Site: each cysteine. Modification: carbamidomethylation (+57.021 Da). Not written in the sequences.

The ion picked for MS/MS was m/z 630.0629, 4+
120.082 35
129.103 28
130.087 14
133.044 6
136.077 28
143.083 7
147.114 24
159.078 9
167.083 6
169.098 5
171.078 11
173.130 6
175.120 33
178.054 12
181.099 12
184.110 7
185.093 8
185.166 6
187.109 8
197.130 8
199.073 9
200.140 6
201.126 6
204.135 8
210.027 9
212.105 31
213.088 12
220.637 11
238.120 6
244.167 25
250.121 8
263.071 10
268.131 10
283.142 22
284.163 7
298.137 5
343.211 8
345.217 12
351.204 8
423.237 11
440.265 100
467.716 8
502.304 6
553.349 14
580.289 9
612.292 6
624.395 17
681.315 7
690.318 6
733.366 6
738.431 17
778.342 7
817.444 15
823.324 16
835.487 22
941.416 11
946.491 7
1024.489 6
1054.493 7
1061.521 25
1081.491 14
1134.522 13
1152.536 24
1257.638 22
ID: ASPGHSPHYFAASSPTSPNALPPAR [confident]
Molecular formula: C112H165N33O34 | Theoretical neutral mass: 2516.2197 Da | Matched intensity: 53% | Cleavages seen: 12 of 24 | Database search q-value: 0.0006 | Source protein: Nuclear pore membrane glycoprotein 210 (NUP210, Q8TEM1)
Peaks accounted for: 440.265 = y4; 120.082 = imm F; 175.120 = y1; 212.105 = int PN; 136.077 = imm Y; 1152.536 = b11; 835.487 = y8; 283.142 = int PNA; 738.431 = y7; 624.395 = y6; 553.349 = y5; 1081.491 = b10; 1134.522 = b11-H2O; 423.237 = y4-NH3; 220.637 = y4++; 159.078 = b2; 185.093 = int SP; 343.211 = y3; 467.716 = b9++; 143.083 = int AA; 184.110 = int PN-CO; 167.083 = int SP-H2O; 612.292 = b12++; 690.318 = b14-H2O++; 238.120 = b3-H2O; 169.098 = int PA

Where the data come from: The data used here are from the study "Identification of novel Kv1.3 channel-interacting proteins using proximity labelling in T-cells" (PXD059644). Source species: Homo sapiens. Proximity-labelling proteomics to find proteins interacting with the Kv1.3 potassium channel in Jurkat T cells. TurboID was fused to the N or C terminus of Kv1.3, or to a C-terminal fusion lacking the PDZ-binding motif, and stably expressed. Biotinylated proteins (streptavidin pull-down) and whole-cell proteomes were compared with untransduced control cells (n=3 per group). Protease: trypsin. Instrument of acquisition: Q Exactive. These are deconvoluted peaks, so an ion of higher charge, the precursor included, can appear at its 1+ m/z.